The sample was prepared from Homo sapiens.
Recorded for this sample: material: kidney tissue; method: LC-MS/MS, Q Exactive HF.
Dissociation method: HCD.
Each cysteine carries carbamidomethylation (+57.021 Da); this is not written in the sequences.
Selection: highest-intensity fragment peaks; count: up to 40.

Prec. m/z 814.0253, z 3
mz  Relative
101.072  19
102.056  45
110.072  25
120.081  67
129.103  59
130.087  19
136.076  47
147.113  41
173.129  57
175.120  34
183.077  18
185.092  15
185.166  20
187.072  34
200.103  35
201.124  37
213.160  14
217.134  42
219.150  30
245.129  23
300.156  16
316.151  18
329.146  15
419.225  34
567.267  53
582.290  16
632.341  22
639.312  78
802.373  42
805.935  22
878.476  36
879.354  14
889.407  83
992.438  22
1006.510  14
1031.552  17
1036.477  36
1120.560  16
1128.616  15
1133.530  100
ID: SLDSCSTQLGEEPFSYGYGGTGK
Match confidence: almost certain, 99%
Mods: only the fixed ones
Formula: C104H154N26O40S
Calculated monoisotopic mass: 2439.0536 Da
Share of listed intensity explained: 74%
Backbone bonds with an ion: 12 of 22
Organism: Homo sapiens
Precursor neutral mass: 2439.054 Da
Peak identities: imm(Q) = 101.07, imm(E) = 102.06, imm(F) = 120.08, y1-H2O = 129.10, y1-NH3 = 130.09, imm(Y) = 136.08, y1 = 147.11, a2 = 173.13, internal GE = 187.07, b2 = 201.12, internal PF-CO = 217.13, internal PF = 245.13, internal LGE = 300.16, b3 = 316.15, y5 = 419.23, y11(2+) = 567.27, y6 = 582.29, y7 = 639.31, y8 = 802.37, b8 = 879.35, y9 = 889.41, b9 = 992.44, y10 = 1036.48, y11 = 1133.53